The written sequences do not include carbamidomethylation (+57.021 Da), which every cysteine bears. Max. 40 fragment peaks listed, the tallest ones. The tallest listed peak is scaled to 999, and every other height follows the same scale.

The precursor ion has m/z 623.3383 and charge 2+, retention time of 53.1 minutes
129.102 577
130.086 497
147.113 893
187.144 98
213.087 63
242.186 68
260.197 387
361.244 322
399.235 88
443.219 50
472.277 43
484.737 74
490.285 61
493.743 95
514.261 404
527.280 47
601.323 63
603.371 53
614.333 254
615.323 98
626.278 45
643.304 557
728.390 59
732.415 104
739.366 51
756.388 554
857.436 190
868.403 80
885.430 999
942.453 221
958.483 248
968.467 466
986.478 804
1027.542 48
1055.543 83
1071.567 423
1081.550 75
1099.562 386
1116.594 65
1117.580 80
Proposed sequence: RLEDELETLK [99%]
Modified residues: none; Precursor mass error: +0.7 ppm; Intensity explained: 91%; Backbone bonds with an ion: 7 of 9; Neutral mass: 1244.662 Da; Residues the ladder does not order: R1-E3
Matched peaks:
  885.430 b7
  147.113 y1
  986.478 b8
  129.102 y1-18
  643.304 b5
  756.388 b6
  130.086 y1-17
  968.467 b8-18
  1071.567 a9
  514.261 b4
  260.197 y2
  1099.562 b9
  361.244 y3
  614.333 parent-18^2
  958.483 a8
  857.436 a7
  732.415 y6
  493.743 b8^2
  399.235 b3
  868.403 b7-17
  1081.550 b9-18
  484.737 b8-18^2
  242.186 y2-18
  490.285 y4
  728.390 a6
  603.371 y5
  739.366 b6-17
  443.219 b7^2
  626.278 b5-17
  472.277 y4-18

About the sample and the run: Enzymatic digestion was performed using trypsin. These are HCD spectra acquired on Orbitrap Exploris 480.